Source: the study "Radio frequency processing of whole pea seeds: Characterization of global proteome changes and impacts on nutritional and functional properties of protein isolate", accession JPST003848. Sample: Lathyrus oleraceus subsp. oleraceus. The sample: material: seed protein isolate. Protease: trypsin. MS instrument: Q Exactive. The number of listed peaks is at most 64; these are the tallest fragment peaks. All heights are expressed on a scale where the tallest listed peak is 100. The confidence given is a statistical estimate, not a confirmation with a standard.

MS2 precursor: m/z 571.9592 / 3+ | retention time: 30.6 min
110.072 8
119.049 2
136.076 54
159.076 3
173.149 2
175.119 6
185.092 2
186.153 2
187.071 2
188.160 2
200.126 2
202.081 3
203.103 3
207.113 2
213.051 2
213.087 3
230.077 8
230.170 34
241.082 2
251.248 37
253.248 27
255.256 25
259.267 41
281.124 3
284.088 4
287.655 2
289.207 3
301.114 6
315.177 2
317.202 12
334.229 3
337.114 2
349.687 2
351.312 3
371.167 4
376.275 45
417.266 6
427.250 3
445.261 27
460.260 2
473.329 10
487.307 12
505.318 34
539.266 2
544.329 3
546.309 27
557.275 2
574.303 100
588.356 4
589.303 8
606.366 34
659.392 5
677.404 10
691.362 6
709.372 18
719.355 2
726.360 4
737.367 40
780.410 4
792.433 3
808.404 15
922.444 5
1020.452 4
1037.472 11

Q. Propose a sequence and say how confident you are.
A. [TMT6plex]-SQEYANDATEK[TMT6plex] (confidence 90%)

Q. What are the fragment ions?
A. 376.275 is y1 +K[TMT6plex] | 505.318 is y2 +E | 606.366 is y3 +T | 677.404 is y4 +A | 792.433 is y5 +D | 317.202 is b1 +[TMT6plex]-S | 445.261 is b2 +Q | 574.303 is b3 +E | 737.367 is b4 +Y | 808.404 is b5 +A | 922.444 is b6 +N | 1037.472 is b7 +D | 487.307 is y2-H2O | 588.356 is y3-H2O | 659.392 is y4-H2O | 427.250 is b2-H2O | 557.275 is b3-NH3 | 719.355 is b4-H2O | 1020.452 is b7-NH3 | 289.207 is a1 | 417.266 is a2 | 546.309 is a3 | 709.372 is a4 | 780.410 is a5 | 159.076 is int(DA-CO) | 187.071 is int(DA) | 202.081 is int(ND-CO) | 230.077 is int(ND) | 301.114 is int(AND) | 136.076 is imm(Y) | 230.170 is tag ion

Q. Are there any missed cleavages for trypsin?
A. None.

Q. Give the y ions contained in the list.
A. y1, y2, y3, y4 and y5.

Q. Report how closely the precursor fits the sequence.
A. Calc. m/z 571.9614, error -3.8 ppm.

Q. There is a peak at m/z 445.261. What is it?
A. The peak at m/z 445.261 is the ion b2, which here means the first 2 residues (SQ), charge 1+.